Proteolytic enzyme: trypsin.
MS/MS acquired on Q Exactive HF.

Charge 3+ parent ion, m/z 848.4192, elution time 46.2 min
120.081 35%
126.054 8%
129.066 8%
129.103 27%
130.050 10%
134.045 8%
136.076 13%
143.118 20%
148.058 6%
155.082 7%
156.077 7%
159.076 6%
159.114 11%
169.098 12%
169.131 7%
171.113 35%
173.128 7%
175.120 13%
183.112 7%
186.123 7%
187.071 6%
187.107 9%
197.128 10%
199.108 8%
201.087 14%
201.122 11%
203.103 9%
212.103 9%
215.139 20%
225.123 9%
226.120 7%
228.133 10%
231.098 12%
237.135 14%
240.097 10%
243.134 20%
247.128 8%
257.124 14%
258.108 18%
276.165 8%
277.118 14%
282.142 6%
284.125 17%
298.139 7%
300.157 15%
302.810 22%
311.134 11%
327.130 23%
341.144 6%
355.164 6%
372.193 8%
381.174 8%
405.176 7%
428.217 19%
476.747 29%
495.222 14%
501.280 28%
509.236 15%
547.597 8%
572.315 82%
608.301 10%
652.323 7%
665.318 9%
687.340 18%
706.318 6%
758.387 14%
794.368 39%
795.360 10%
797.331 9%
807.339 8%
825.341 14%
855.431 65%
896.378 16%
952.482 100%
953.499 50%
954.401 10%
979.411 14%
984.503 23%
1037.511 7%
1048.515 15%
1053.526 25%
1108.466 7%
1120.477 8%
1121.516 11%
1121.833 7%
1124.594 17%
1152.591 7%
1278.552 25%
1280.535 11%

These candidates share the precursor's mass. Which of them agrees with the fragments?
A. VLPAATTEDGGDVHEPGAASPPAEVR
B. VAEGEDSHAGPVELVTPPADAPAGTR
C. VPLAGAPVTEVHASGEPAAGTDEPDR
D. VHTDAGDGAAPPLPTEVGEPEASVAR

B, which is VAEGEDSHAGPVELVTPPADAPAGTR. Counting the matched b and y ions gives 1 for A, 17 for B, 3 for C and 2 for D.

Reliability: confident
What each peak is:
- a2, 143.118
- b2, 171.113
- y1, 175.120
- AGP internal, 226.120
- AEG-H2O internal, 240.097
- AEG internal, 258.108
- y2, 276.165
- b3-H2O, 282.142
- PAD internal, 284.125
- b3, 300.157
- PADA internal, 355.164
- PPAD internal, 381.174
- y9²⁺, 428.217
- y10²⁺, 476.747
- y5, 501.280
- y6, 572.315
- y7, 687.340
- y8, 758.387
- b8-H2O, 807.339
- b8, 825.341
- y9, 855.431
- b9, 896.378
- y10, 952.482
- y11, 1053.526
- y12, 1152.591
- b13, 1278.552